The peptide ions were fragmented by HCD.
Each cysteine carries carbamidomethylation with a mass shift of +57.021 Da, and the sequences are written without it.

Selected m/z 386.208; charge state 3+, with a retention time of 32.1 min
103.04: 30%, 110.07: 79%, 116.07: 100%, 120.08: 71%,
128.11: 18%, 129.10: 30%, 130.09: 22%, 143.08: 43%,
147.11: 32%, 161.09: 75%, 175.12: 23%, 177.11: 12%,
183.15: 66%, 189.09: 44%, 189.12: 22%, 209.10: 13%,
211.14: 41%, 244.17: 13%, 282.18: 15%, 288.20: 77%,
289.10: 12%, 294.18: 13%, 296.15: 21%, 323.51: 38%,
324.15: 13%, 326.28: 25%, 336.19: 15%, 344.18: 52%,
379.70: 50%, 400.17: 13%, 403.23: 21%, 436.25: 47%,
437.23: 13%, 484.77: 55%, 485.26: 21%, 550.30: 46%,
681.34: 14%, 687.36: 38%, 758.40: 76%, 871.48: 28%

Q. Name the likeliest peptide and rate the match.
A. STPLAHFDLR
ID confidence: very strong, 99%

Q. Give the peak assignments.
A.
y1	175.12
y2	288.20
y3	403.23
y4	550.30
y5	687.36
y5++	344.18
y6	758.40
y6++	379.70
y7	871.48
y7++	436.25
y8++	484.77
y8+++	323.51
b2	189.09
a2	161.09
int PL-CO	183.15
int AH	209.10
int PL	211.14
int PLA	282.18
int HFD	400.17
imm. H	110.07
imm. F	120.08